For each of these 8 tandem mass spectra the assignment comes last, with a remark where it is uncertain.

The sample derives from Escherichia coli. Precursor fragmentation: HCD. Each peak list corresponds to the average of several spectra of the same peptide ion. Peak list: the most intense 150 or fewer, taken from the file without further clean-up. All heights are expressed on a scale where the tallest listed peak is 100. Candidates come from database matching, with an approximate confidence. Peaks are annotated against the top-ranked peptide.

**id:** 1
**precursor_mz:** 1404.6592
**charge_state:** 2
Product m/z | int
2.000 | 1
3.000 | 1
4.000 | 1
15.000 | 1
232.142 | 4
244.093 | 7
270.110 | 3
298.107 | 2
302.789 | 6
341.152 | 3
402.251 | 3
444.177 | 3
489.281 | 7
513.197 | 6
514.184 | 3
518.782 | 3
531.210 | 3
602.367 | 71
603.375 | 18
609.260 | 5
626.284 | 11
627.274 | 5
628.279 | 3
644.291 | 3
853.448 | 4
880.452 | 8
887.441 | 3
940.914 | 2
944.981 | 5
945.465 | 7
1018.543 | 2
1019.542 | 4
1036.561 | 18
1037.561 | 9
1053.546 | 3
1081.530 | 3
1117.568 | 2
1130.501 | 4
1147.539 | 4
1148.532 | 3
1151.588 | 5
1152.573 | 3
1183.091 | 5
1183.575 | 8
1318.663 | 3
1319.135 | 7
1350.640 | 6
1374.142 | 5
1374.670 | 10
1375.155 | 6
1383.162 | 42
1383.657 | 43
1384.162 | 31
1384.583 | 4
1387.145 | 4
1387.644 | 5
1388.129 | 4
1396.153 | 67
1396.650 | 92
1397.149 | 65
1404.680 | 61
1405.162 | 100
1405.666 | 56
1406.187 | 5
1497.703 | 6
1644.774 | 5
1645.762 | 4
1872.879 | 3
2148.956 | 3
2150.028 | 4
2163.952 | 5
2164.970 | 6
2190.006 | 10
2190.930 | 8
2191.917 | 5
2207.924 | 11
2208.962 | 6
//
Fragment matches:
232.142 → y2
402.251 → y4
489.281 → y5
602.367 → y6
880.452 → y8
1036.561 → y9
1151.588 → y10
944.981 → y16^2+
1183.091 → y20^2+
1318.663 → y23^2+
244.093 → b2
444.177 → b4
531.210 → b5
644.291 → b6
1147.539 → b10
1018.543 → y9-18
1019.542 → y9-17
1350.640 → y12-17
1497.703 → y13-17
1644.774 → y14-17
513.197 → b5-18
626.284 → b6-18
1130.501 → b10-17
1396.153 → parent-17^2+
1404.680 → parent^2+
603.375 → y6 13C
1037.561 → y9 13C
1148.532 → b10 13C
1152.573 → y10 13C
1183.575 → y20^2+ 13C
1396.650 → parent-17^2+ 13C
1397.149 → parent-17^2+ 13C2
1405.162 → parent^2+ 13C
1405.666 → parent^2+ 13C2
1406.187 → parent^2+ 13C3
1645.762 → y14-17 13C
Match: [Carbamyl]-EAAESLFENLFFSEDRYDLSAVGR
Estimated confidence: confident, 99%

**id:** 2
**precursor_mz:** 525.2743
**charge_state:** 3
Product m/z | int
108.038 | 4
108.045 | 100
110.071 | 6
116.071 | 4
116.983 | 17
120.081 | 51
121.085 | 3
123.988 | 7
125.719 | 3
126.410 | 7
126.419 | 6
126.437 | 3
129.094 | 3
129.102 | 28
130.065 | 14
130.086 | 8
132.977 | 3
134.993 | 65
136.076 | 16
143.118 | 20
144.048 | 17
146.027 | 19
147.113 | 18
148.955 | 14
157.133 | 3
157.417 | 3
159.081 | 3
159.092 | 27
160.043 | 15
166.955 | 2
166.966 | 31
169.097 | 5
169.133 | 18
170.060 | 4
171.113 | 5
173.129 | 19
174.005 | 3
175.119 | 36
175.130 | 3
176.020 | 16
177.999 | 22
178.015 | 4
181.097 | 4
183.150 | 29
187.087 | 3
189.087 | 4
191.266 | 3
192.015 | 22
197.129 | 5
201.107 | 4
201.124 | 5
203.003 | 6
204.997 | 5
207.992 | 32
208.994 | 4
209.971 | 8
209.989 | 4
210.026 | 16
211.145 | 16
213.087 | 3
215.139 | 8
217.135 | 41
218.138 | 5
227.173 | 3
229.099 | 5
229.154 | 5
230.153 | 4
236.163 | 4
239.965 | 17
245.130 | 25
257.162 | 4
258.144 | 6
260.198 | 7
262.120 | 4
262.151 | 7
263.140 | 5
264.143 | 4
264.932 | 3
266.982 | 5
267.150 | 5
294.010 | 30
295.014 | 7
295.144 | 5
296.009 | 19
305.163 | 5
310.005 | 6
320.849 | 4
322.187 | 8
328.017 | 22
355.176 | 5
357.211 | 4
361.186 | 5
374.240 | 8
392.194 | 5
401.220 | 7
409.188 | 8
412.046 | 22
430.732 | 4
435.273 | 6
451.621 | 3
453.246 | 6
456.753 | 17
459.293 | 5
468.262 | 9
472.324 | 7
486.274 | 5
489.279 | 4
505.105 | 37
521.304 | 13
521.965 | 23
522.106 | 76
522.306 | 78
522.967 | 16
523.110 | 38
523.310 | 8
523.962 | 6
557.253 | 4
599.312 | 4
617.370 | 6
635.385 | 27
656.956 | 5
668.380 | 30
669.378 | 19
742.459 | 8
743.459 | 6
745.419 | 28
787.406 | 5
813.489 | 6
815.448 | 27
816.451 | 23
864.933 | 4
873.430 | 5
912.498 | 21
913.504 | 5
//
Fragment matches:
147.113 → y1
260.198 → y2
374.240 → y3
521.304 → y4
668.380 → y5
815.448 → y6
912.498 → y7
456.753 → y7^2+
171.113 → b2
258.144 → b5^2+
129.102 → y1-18
130.086 → y1-17
357.211 → y3-17
143.118 → a2
787.406 → parent^2+
120.081 → imm(F)
121.085 → imm(F) 13C
669.378 → y5 13C
816.451 → y6 13C
913.504 → y7 13C
Match: LGTDKM[Oxidation]PFFFNLK
Estimated confidence: confident, 99%

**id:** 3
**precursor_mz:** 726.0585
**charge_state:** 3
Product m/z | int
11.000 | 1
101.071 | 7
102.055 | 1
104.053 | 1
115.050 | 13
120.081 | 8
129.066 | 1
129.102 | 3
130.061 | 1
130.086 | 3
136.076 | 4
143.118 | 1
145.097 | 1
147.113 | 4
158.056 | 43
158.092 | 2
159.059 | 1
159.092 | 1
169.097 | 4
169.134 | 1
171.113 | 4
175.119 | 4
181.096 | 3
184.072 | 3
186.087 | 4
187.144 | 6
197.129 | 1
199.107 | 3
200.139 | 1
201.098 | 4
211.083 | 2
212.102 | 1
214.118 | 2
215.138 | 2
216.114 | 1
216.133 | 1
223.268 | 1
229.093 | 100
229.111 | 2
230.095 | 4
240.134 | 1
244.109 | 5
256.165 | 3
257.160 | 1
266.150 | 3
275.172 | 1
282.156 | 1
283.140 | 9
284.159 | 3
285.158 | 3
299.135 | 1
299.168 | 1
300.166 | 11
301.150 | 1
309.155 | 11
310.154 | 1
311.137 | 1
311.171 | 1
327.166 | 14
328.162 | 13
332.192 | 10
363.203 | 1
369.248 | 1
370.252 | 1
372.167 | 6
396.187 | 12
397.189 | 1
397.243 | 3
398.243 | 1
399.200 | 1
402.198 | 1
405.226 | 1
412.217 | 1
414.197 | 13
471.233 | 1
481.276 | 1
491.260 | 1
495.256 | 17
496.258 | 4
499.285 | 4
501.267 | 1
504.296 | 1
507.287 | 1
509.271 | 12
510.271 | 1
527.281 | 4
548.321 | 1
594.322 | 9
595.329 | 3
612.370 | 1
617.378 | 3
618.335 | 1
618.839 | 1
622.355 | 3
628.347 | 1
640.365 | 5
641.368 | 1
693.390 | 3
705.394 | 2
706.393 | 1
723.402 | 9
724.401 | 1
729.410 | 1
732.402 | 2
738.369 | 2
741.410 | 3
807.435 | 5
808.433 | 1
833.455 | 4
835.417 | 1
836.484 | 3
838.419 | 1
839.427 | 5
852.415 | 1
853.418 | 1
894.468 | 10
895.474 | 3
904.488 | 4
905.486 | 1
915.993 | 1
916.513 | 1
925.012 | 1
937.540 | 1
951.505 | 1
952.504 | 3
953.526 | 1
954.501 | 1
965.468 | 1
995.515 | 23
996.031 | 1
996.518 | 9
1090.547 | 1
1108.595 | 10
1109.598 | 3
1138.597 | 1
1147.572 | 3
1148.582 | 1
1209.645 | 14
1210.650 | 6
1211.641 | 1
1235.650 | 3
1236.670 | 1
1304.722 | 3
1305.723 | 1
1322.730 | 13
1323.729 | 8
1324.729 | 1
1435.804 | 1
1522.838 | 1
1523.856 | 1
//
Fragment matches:
147.113 → y1
275.172 → y2
332.192 → y3
495.256 → y4
594.322 → y5
693.390 → y6
807.435 → y7
894.468 → y8
995.515 → y9
1108.595 → y10
1209.645 → y11
1322.730 → y12
1435.804 → y13
1522.838 → y14
925.012 → y17^2+
158.056 → b1
229.093 → b2
328.162 → b3
129.102 → y1-18
130.086 → y1-17
257.160 → y2-18
1304.722 → y12-18
915.993 → y17-18^2+
211.083 → b2-18
310.154 → b3-18
311.137 → b3-17
130.061 → a1
201.098 → a2
300.166 → a3
143.118 → int(AV-28)
158.092 → int(GQ-28)
169.134 → int(VP-28)
171.113 → int(AV)
181.096 → int(PT-18)
186.087 → int(GQ)
187.144 → int(LT-28)
197.129 → int(VP)
199.107 → int(PT)
214.118 → int(NV)
215.138 → int(LT)
283.140 → int(SNV-18)
301.150 → int(SNV)
309.155 → int(PTQ-18)
327.166 → int(PTQ)
402.198 → int(TSNV)
414.197 → int(PTQS)
527.281 → int(PTQSI)
640.365 → int(PTQSIL)
101.071 → imm(Q)
136.076 → imm(Y)
159.059 → b1 13C
230.095 → b2 13C
496.258 → y4 13C
595.329 → y5 13C
641.368 → int(PTQSIL) 13C
808.433 → y7 13C
895.474 → y8 13C
996.518 → y9 13C
1109.598 → y10 13C
1210.650 → y11 13C
1211.641 → y11 13C2
1305.723 → y12-18 13C
1323.729 → y12 13C
1324.729 → y12 13C2
1523.856 → y14 13C
Match: [Carbamyl]-NAVPTQSILTITSNVVYGQK
Estimated confidence: confident, 99%

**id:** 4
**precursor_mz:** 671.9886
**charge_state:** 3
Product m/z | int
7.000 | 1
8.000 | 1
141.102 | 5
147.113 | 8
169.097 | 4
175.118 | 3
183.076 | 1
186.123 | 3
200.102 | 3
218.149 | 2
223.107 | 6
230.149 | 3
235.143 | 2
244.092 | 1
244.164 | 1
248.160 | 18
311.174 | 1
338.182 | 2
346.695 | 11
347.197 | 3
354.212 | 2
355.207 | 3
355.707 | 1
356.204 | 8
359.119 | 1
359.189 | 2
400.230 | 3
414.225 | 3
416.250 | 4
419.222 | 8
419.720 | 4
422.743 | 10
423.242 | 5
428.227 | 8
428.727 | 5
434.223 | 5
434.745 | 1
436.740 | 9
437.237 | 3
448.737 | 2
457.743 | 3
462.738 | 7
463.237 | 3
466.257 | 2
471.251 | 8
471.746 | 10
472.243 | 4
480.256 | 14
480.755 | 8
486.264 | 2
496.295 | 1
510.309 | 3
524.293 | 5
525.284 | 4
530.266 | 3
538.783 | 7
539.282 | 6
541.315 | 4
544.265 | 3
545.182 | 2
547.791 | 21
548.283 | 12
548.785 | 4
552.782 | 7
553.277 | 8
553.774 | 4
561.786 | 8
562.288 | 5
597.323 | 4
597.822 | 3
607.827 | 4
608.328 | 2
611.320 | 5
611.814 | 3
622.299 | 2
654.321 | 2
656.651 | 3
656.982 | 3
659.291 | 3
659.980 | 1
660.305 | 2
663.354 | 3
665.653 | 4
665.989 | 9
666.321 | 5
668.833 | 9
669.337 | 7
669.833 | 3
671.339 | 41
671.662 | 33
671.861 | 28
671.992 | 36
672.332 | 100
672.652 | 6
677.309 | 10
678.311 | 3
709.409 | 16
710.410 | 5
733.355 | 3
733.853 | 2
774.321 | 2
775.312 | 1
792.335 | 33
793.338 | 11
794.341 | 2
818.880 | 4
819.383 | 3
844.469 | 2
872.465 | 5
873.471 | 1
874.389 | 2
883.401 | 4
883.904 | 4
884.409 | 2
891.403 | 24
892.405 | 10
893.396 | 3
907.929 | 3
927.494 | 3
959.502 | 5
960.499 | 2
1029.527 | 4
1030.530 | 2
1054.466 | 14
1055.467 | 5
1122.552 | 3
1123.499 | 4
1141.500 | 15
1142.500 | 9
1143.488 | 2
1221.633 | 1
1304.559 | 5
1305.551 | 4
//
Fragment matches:
147.113 → y1
248.160 → y2
434.223 → y4
677.309 → y6
792.335 → y7
891.403 → y8
1054.466 → y9
1141.500 → y10
1304.559 → y11
907.929 → y15^2+
200.102 → b2
356.204 → b3
524.293 → b5
611.814 → b10^2+
230.149 → y2-18
359.189 → y3-18
659.291 → y6-18
774.321 → y7-18
775.312 → y7-17
183.076 → b2-17
346.695 → b6-18^2+
428.227 → b7-18^2+
471.746 → b8-18^2+
553.277 → b9-18^2+
496.295 → a5
665.989 → parent-18^3+
671.992 → parent^3+
141.102 → int(PA-28)
169.097 → int(PA)
244.092 → int(EN)
359.119 → int(DEN)
347.197 → b6-18^2+ 13C
428.727 → b7-18^2+ 13C
472.243 → b8-18^2+ 13C
553.774 → b9-18^2+ 13C
660.305 → y6-18 13C
666.321 → parent-18^3+ 13C
678.311 → y6 13C
793.338 → y7 13C
794.341 → y7 13C2
892.405 → y8 13C
893.396 → y8 13C2
1055.467 → y9 13C
1142.500 → y10 13C
1143.488 → y10 13C2
1305.551 → y11 13C
Match: AQRPAK[Carboxymethyl]YSYVDENGETK
Estimated confidence: confident, 99%

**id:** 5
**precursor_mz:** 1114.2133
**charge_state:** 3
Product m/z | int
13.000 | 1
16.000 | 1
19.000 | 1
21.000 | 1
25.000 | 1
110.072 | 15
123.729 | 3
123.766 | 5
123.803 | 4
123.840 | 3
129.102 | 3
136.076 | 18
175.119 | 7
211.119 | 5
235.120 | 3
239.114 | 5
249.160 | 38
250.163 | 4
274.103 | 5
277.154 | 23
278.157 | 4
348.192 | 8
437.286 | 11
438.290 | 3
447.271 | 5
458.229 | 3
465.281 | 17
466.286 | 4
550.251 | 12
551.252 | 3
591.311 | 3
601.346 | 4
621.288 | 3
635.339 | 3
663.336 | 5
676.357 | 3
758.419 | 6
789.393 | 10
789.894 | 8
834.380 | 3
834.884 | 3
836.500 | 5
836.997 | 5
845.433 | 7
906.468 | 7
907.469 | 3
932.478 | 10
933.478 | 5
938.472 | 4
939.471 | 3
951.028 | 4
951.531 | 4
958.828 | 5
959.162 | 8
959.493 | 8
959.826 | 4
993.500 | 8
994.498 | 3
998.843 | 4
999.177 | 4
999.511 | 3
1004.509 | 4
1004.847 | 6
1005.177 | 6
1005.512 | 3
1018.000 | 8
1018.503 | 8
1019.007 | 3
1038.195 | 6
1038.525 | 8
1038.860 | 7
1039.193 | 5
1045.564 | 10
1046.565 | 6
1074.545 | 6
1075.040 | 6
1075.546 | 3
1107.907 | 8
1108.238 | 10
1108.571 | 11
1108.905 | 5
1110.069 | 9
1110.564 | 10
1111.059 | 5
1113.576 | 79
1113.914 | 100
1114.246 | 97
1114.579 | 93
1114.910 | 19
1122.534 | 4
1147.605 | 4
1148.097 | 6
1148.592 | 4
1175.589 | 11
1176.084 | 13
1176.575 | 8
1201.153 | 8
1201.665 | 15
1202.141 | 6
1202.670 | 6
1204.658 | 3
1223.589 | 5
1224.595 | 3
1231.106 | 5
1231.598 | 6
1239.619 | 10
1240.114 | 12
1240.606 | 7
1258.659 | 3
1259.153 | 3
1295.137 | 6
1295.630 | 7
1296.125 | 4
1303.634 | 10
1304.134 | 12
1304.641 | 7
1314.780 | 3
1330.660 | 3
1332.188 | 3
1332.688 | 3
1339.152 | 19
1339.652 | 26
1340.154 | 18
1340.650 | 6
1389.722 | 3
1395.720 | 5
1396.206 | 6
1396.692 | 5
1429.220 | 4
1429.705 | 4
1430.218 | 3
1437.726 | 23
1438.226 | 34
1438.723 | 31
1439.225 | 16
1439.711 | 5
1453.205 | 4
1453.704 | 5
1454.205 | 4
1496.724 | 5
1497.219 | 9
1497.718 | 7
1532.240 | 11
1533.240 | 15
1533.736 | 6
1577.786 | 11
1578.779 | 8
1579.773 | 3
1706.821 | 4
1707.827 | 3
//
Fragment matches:
175.119 → y1
591.311 → y5
906.468 → y8
993.500 → y9
1223.589 → y11
1577.786 → y14
789.393 → y14^2+
1706.821 → y15
1018.000 → y18^2+
1074.545 → y19^2+
1175.589 → y21^2+
1239.619 → y22^2+
277.154 → b2
348.192 → b3
550.251 → b5
663.336 → b6
1231.106 → y22-17^2+
1295.137 → y23-18^2+
1330.660 → y24-18^2+
249.160 → a2
635.339 → a6
274.103 → int(ASD)
458.229 → int(SQIE)
136.076 → imm(Y)
250.163 → a2 13C
278.157 → b2 13C
551.252 → b5 13C
789.894 → y14^2+ 13C
907.469 → y8 13C
994.498 → y9 13C
1018.503 → y18^2+ 13C
1019.007 → y18^2+ 13C2
1075.040 → y19^2+ 13C
1075.546 → y19^2+ 13C2
1176.084 → y21^2+ 13C
1176.575 → y21^2+ 13C2
1224.595 → y11 13C
1231.598 → y22-17^2+ 13C
1240.114 → y22^2+ 13C
1240.606 → y22^2+ 13C2
1295.630 → y23-18^2+ 13C
1296.125 → y23-18^2+ 13C2
1578.779 → y14 13C
1579.773 → y14 13C2
1707.827 → y15 13C
Match: YIASDIAQ[Deamidated]QMALSQIEPEKTESPFASLSER
Estimated confidence: leaning, 80%
Not ruled out: YIASDIAQQ[Deamidated]MALSQIEPEKTESPFASLSER, doubtful, 15%
These differ only in where the modification sits.

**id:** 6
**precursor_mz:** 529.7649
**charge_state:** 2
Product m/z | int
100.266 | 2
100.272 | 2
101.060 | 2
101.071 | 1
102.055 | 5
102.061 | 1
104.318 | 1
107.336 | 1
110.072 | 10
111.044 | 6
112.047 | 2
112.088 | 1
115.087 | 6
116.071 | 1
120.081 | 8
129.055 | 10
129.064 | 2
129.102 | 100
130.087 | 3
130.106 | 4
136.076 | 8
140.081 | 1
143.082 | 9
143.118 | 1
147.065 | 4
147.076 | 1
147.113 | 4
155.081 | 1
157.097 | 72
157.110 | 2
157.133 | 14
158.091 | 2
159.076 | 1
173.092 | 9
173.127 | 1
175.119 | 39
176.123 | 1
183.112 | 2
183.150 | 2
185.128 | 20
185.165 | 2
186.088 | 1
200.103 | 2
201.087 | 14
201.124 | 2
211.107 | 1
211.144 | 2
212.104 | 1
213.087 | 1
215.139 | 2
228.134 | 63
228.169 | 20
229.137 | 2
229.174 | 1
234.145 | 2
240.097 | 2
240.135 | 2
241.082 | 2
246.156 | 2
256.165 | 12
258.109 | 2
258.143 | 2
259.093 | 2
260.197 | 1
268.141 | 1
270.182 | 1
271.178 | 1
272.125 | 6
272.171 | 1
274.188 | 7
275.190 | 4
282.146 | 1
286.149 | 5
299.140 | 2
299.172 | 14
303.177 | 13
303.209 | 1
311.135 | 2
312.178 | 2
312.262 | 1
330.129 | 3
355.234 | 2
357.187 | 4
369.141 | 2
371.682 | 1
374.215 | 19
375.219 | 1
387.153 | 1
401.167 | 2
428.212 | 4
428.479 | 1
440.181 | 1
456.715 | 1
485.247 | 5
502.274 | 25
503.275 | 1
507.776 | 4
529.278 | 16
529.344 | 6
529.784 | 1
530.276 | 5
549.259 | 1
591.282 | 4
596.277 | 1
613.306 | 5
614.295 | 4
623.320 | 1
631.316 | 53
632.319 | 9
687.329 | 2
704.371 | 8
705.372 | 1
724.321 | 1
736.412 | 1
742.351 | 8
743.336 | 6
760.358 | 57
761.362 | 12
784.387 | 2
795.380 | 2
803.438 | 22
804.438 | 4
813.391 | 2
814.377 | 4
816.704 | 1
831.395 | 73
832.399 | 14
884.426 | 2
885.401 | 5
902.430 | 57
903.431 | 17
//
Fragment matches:
175.119 → y1
303.177 → y2
374.215 → y3
502.274 → y4
631.316 → y5
760.358 → y6
831.395 → y7
902.430 → y8
157.097 → b1
228.134 → b2
299.172 → b3
428.212 → b4
157.110 → y1-18
158.091 → y1-17
286.149 → y2-17
357.187 → y3-17
485.247 → y4-17
613.306 → y5-18
614.295 → y5-17
742.351 → y6-18
743.336 → y6-17
813.391 → y7-18
814.377 → y7-17
885.401 → y8-17
129.102 → a1
271.178 → a3
115.087 → int(AA-28)
143.082 → int(AA)
173.092 → int(AE-28)
200.103 → int(QA)
201.087 → int(AE)
240.097 → int(EQ-18)
241.082 → int(EE-18)
258.109 → int(EQ)
259.093 → int(EE)
272.125 → int(AAE)
330.129 → int(AEE)
369.141 → int(EEQ-18)
387.153 → int(EEQ)
401.167 → int(AAEE)
101.071 → imm(Q)
102.055 → imm(E)
112.088 → imm(R-17)
130.106 → a1 13C
176.123 → y1 13C
229.137 → b2 13C
375.219 → y3 13C
503.275 → y4 13C
632.319 → y5 13C
761.362 → y6 13C
832.399 → y7 13C
903.431 → y8 13C
Match: [Carbamyl]-LAAEEQAQR
Estimated confidence: confident, 99%

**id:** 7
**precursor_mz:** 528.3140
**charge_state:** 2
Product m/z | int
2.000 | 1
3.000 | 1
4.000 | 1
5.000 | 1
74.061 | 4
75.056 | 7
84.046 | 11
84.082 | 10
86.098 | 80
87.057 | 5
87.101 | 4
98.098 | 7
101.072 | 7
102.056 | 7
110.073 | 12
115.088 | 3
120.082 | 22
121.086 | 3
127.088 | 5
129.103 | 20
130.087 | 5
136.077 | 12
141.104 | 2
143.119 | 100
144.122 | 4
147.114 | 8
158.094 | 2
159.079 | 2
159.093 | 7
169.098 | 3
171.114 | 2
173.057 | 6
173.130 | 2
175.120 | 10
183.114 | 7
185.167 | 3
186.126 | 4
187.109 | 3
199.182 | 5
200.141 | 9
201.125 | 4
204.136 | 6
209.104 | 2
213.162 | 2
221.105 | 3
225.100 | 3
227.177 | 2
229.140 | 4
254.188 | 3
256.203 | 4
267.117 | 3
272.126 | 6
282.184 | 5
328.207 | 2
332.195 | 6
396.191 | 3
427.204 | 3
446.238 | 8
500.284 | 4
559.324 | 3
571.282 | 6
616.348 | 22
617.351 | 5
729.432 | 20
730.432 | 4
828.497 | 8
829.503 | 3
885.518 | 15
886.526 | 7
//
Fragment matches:
147.114 → y1
204.136 → y2
332.195 → y4
446.238 → y5
559.324 → y6
616.348 → y7
729.432 → y8
828.497 → y9
885.518 → y10
171.114 → b1
129.103 → y1-18
130.087 → y1-17
186.126 → y2-18
187.109 → y2-17
143.119 → a1
200.141 → a2
185.167 → int(VL-28)
213.162 → int(VL)
84.082 → imm(K-17)
86.098 → imm(L/I)
87.057 → imm(N)
87.101 → imm(L/I) 13C
144.122 → a1 13C
617.351 → y7 13C
730.432 → y8 13C
829.503 → y9 13C
886.526 → y10 13C
Match: [Carbamidomethyl]-IGVLGLNGAGK
Estimated confidence: confident, 99%

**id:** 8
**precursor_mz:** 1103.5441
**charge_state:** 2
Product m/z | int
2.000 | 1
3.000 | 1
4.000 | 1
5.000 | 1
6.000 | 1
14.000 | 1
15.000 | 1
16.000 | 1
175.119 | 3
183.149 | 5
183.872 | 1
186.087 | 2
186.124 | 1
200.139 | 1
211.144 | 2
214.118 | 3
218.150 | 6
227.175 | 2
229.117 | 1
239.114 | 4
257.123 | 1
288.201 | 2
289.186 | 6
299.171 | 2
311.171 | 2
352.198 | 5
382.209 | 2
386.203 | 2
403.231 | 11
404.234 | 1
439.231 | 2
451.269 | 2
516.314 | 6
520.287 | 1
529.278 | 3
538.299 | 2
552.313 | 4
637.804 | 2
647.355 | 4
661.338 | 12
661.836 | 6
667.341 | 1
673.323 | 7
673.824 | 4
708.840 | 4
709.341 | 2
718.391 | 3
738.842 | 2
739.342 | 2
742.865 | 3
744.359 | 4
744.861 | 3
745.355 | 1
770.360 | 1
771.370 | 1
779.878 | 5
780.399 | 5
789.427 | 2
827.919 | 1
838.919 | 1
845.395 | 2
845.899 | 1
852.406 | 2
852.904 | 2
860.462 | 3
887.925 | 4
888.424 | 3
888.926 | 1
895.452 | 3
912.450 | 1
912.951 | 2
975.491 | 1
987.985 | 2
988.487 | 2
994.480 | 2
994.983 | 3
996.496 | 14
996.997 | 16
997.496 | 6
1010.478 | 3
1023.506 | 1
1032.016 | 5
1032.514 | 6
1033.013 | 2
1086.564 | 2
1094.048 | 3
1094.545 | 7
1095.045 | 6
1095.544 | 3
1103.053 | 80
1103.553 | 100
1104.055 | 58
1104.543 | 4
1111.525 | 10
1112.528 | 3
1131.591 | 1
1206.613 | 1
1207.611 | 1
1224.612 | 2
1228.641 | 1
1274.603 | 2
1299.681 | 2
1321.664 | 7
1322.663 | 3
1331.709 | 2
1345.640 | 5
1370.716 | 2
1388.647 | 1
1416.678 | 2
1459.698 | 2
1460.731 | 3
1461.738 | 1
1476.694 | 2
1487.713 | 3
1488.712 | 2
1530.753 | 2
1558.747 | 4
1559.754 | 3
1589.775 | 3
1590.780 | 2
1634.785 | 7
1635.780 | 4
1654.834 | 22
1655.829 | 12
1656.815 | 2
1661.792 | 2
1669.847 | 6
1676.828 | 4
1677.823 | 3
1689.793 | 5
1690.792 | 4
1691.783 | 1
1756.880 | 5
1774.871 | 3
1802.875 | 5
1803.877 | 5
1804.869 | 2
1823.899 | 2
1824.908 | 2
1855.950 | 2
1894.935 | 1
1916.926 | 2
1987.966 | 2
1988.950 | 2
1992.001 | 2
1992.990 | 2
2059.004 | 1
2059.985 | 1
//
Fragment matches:
218.150 → y2
289.186 → y3
403.231 → y4
516.314 → y5
647.355 → y6
718.391 → y7
789.427 → y8
860.462 → y9
975.491 → y10
912.951 → y17^2+
214.118 → b3
311.171 → b4
382.209 → b5
529.278 → b6
200.139 → y2-18
386.203 → y4-17
1228.641 → y12-17
987.985 → y19-18^2+
1023.506 → y20-18^2+
186.124 → a3
1094.545 → parent-18^2+
1103.553 → parent^2+
257.123 → int(NAA)
299.171 → int(INA)
404.234 → y4 13C
988.487 → y19-18^2+ 13C
1095.045 → parent-18^2+ 13C
1095.544 → parent-18^2+ 13C2
1104.055 → parent^2+ 13C
1104.543 → parent^2+ 13C2
Match: AAAPAFSEESIR[Deamidated]DAAAMINAAK
Estimated confidence: tentative, 50%
Not ruled out: AAAPAFSEESIRDAAAMIN[Deamidated]AAK, tentative, 50%
These differ only in where the modification sits.